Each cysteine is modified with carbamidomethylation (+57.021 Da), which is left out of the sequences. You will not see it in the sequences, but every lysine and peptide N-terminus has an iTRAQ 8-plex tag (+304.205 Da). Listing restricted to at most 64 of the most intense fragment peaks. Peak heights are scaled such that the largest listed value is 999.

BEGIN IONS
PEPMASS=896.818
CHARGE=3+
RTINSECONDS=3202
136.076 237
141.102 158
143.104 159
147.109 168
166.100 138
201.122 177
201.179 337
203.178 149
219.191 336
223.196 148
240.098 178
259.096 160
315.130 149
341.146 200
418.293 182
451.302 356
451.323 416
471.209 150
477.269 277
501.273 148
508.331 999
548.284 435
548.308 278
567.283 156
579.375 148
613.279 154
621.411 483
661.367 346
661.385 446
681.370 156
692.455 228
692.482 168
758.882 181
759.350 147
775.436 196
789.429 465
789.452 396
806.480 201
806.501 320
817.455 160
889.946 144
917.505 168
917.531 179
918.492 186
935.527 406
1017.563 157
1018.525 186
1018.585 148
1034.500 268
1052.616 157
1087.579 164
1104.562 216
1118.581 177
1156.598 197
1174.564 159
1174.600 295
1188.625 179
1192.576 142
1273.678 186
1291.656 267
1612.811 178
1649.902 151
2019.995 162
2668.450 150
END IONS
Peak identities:
y1+ +K: 451.323
y2+ +G: 508.331
y3+ +L: 621.411
y4+ +A: 692.455
y5+ +N: 806.501
b2+ +GD: 477.269
b3+ +A: 548.308
b4+ +I: 661.385
b5+ +Q: 789.452
b6+ +Q: 917.505
b10+: 1291.656
y6-H2O+: 917.531
b8-H2O+: 1087.579
b9-H2O+: 1174.600
b10-H2O+: 1273.678
ENA internal: 315.130
Likeliest peptide: GDAIQQTSSVFDSLENALGK 0.99
Theoretical neutral mass: 2687.4227 Da; Cleavages seen: 11 of 19; From protein: glutathione transferase (Ahy_A02g008025, A0A445EE69); Protein positions: 139-158; Neutral mass: 2687.432 Da; Residues whose order the peaks leave open: G1-D2, T7-V10, F11-E15

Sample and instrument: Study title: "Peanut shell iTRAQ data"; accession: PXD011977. Organism of origin: Arachis hypogaea. Sample details: run type: fraction series; material: shell; extract: high-pH reversed-phase peptide fraction; itraq channels: mixed treatment conditions. Proteolysis was carried out with trypsin. The instrument used was TripleTOF 5600.